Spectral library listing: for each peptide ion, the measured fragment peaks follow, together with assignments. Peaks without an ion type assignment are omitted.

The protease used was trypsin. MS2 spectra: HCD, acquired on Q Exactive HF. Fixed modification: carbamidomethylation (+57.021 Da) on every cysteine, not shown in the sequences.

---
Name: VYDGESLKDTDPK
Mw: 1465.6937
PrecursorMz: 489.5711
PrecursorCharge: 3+
mz: [244.165,136.076,129.102,235.144,147.113,226.155,130.086,302.098,279.097,389.131,251.103,263.139,102.055,274.103,187.071,242.186,173.056,903.478,336.119,575.268,217.082,256.093,199.071,227.138,602.784,545.282,201.123,173.129,684.322,816.436,145.061]
i: [100,87,42,32,25,19,10,5,5,4,4,4,4,3,3,3,3,3,2,2,2,2,2,1,1,1,1,1,1,1,1]
annotation: ["y2","imm Y","y1-H2O","a2","y1","y2-H2O","y1-NH3","DGE internal","YD internal","DGES internal","YD-CO internal","b2","imm E","GES internal","GE internal","LK internal","DG internal","y8","YDG internal","y5","ES internal","GES-H2O internal","ES-H2O internal","y2-NH3","y11^2","y10^2","SL internal","SL-CO internal","y12^2","y7","DG-CO internal"]
Reliability: 0.98

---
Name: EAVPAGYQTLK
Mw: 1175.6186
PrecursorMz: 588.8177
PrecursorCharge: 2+
mz: [201.087,877.478,439.243,86.097,780.425,173.092,709.388,183.076,141.102,129.102,169.097,147.113,84.081,136.076,130.087,171.113,84.045,226.119,517.241,102.055,143.118,361.246,859.456,489.302,101.072,300.156,282.144,260.196,389.182,618.287,976.542,379.197,292.129,187.143,349.151,339.203,169.134,197.129,215.139]
i: [100,65,53,46,33,33,28,26,23,22,17,15,15,13,9,8,8,8,8,7,7,7,6,5,5,5,5,4,4,4,2,2,2,2,2,2,2,1,1]
annotation: ["b2","y8","y8^2","imm L/I","y7","a2","y6","b2-H2O","PA-CO internal","y1-H2O","PA internal","y1","imm K-NH3","imm Y","y1-NH3","AV internal","imm E-H2O","PAG internal","PAGYQ internal","a1","AV-CO internal","y3","y8-H2O","y4","imm Q","b3","b3-H2O","y2","PAGY internal","PAGYQT internal","y9","b4-H2O","YQ internal","TL-CO internal","GYQ internal","AVPA internal","VP-CO internal","VP internal","TL internal"]
Reliability: 0.99

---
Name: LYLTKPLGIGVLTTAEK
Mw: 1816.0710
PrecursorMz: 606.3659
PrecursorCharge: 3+
mz: [136.076,249.159,129.103,1198.707,818.469,761.430,662.373,277.154,230.150,549.287,147.113,988.563,258.145,183.150,448.243,829.517,211.144,663.905,130.087,440.289,347.194,268.166,284.200,676.410,215.139,276.155,212.140,226.155]
i: [100,77,68,51,39,38,37,27,27,19,17,17,14,14,8,8,8,7,7,7,7,5,5,5,5,5,4,4]
annotation: ["imm Y","a2","y1-H2O","y12","y8","y7","y6","b2","TK internal","y5","y1","y10","y2-H2O","PL-CO internal","y4","b7","PL internal","y13^2","y1-NH3","LTKP internal","y3","PLG internal","LGI internal","b13-H2O^2","LT internal","y2","TK-H2O internal","KP internal"]
Reliability: 0.99

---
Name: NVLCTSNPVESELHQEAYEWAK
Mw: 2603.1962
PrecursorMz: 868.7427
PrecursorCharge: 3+
mz: [186.124,908.428,214.119,1161.543,327.202,1490.672,896.416,404.229,274.122,1059.494,1619.729,1024.472,1815.848,1196.053,197.129,696.337,326.173,1274.603,1008.970,965.461,218.149,201.124,801.369,810.373,1050.494,767.376,1130.501,1139.511,899.929,745.843,246.128,262.085,533.272,349.117,202.082,331.106,200.139,212.104,311.170]
i: [100,61,59,37,29,25,23,21,21,17,17,17,16,15,14,14,13,13,13,12,12,7,7,7,7,7,7,7,7,6,6,5,5,4,4,4,4,4,3]
annotation: ["a2","y15^2","b2","y9","b3","y12","y7","y3","LC internal","y18^2","y13","y8","y15","y20^2","PV internal","y5","PVE internal","y10","y17^2","y16^2","y2","y2-NH3","y13-H2O^2","y13^2","y18-H2O^2","y6","y19-H2O^2","y19^2","y15-NH3^2","y12^2","LC-CO internal","CT internal","y4","CTS internal","SN internal","CTS-H2O internal","y2-H2O","NP internal","NPV internal"]
Reliability: 0.99

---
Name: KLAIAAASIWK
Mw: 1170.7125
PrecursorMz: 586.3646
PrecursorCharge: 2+
mz: [86.097,84.081,129.102,159.092,147.113,333.192,130.086,930.541,746.419,101.108,242.186,859.499,327.202,224.176,604.344,675.380,533.305,313.223]
i: [100,98,91,22,21,16,15,14,10,8,7,6,5,5,4,4,4,4]
annotation: ["imm L/I","imm K-NH3","y1-H2O","imm W","y1","y2","y1-NH3","y9","y7","a1","b2","y8","AIAA internal","b2-H2O","y5","y6","y4","b3"]
Reliability: 0.99

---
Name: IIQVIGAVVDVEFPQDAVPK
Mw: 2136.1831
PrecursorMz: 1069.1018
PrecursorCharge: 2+
mz: [355.234,454.301,754.415,1570.817,511.251,244.165,1343.679,341.218,341.145,412.182,228.134,1244.605,695.444,242.150,1442.756,901.474,1683.896,199.180,1129.581,567.387,200.139,227.176,226.119]
i: [100,63,54,42,41,39,39,31,27,27,26,22,15,13,12,12,11,11,10,9,8,8,8]
annotation: ["b3","b4","y7","y15","PQDAV internal","y2","y12","IQV internal","PQD internal","PQDA internal","QV internal","y11","b7","IQ internal","y13","y8","y16","a2","y10","b5","QV-CO internal","b2","PQ internal"]
Reliability: 0.99